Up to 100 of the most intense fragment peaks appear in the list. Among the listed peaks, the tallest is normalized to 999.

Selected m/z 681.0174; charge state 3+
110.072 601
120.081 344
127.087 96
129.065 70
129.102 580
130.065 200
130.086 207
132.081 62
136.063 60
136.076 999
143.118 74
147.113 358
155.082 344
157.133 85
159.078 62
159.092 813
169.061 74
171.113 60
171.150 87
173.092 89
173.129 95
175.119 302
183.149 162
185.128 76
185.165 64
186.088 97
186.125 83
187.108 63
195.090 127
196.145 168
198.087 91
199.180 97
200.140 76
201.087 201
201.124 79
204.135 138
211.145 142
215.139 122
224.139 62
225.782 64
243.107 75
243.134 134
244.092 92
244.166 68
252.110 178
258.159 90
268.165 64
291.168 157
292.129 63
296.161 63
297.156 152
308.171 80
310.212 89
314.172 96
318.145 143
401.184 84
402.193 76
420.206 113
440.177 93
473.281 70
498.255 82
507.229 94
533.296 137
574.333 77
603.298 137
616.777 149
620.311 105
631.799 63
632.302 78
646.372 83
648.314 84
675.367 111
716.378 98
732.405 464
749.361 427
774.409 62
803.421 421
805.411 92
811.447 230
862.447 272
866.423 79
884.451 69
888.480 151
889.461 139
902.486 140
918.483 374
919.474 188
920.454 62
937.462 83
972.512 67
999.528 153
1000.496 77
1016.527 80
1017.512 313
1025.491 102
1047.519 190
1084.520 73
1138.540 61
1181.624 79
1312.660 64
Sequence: NHPSALEIYQNQLLESGK
Est. probability: 99%
Error: +1.3 ppm; Cleavages seen: 14 of 17; Neutral mass: 2040.030 Da; Residues the ladder does not order: N1-H2, P3-S4, N11-Q12
Explained peaks:
Imm-H: 110.07
y1-H2O+: 129.10
y1-NH3+: 130.09
Imm-Y: 136.08
y1+: 147.11
y2-H2O+: 186.13
y2-NH3+: 187.11
y2+: 204.14
b2+: 252.11
y3+: 291.17
int(ALE-H2O): 296.16
int(ALE): 314.17
y4-H2O+: 402.19
y4+: 420.21
int(PSALE): 498.26
b5+: 507.23
y5+: 533.30
b6-NH3+: 603.30
b6+: 620.31
y6+: 646.37
b7+: 749.36
y14++: 803.42
b8+: 862.45
y8+: 888.48
b16++: 919.47
y9-NH3+: 999.53
y9+: 1016.53
b9+: 1025.49

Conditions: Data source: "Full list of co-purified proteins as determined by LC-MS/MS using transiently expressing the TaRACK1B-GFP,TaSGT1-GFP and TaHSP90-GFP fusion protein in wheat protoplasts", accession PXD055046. The sample was obtained from Triticum aestivum. Experimental condition: material: protoplasts; genotype: transient expression of TaSGT1-GFP; treatment: bait TaSGT1-GFP; time: 16 h after transfection; extract: immunoprecipitation eluate. The digest was prepared with trypsin. The peptide ions were fragmented by HCD.